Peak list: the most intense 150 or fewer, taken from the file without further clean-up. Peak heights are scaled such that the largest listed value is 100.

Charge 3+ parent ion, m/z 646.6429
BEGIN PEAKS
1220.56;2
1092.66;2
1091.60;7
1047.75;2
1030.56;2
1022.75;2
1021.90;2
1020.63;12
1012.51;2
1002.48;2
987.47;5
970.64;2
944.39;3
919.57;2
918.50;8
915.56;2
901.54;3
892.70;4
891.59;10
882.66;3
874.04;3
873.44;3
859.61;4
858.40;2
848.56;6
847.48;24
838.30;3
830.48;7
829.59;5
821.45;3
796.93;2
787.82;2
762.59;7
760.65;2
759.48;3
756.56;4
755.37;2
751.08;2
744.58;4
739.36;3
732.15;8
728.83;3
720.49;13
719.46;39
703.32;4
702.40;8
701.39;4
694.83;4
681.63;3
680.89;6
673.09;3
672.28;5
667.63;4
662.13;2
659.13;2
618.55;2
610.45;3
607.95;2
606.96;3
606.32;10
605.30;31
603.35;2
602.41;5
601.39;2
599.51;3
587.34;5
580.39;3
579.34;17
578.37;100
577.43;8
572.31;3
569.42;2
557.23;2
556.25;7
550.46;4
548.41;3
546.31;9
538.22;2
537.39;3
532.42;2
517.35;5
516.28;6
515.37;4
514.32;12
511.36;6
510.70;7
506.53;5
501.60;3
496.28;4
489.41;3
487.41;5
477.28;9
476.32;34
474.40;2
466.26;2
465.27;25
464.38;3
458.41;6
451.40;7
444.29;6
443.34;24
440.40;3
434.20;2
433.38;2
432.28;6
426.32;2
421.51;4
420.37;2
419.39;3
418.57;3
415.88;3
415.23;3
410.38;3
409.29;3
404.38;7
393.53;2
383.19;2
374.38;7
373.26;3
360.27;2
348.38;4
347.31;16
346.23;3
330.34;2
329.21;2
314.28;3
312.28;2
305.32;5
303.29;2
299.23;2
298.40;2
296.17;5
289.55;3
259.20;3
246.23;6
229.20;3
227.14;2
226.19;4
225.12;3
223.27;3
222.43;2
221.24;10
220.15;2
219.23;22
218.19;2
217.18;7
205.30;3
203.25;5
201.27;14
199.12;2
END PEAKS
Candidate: [iTRAQ8plex]-C[Carbamidomethyl]LPSEEAQNEETAR
Confidence in the match: very strong
Calculated monoisotopic mass: 1936.9103 Da; Precursor error: -1.8 ppm; Explained intensity: 44%; Cleavages seen: 10 of 13; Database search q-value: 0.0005; From protein: WW domain-containing oxidoreductase (AABR07043897.1, A0ABK0LQK5); Precursor neutral mass: 1936.907 Da
Matched peaks: 246.23 -> y2; 347.31 -> y3; 465.27 -> b1; 466.26 -> b1+i; 476.32 -> y4; 477.28 -> y4+i; 546.31 -> b7^2; 578.37 -> b2; 579.34 -> b2+i; 605.30 -> y5; 606.32 -> y5+i; 701.39 -> y6-18; 719.46 -> y6; 720.49 -> y6+i; 847.48 -> y7; 848.56 -> y7+i; 891.59 -> b5; 892.70 -> b5+i; 918.50 -> y8; 919.57 -> y8+i; 1020.63 -> b6; 1091.60 -> b7; 1092.66 -> b7+i

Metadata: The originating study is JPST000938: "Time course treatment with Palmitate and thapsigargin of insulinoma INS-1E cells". Sample organism: Rattus rattus. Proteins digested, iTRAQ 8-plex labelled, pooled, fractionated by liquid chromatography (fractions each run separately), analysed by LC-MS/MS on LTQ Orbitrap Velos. Conditions of this sample: material: INS-1E insulinoma cells; strain: INS-1E. The peptides result from digestion with trypsin. Acquired on LTQ Orbitrap Velos with CID. Fragment masses are of low resolution, good to about 0.5 m/z.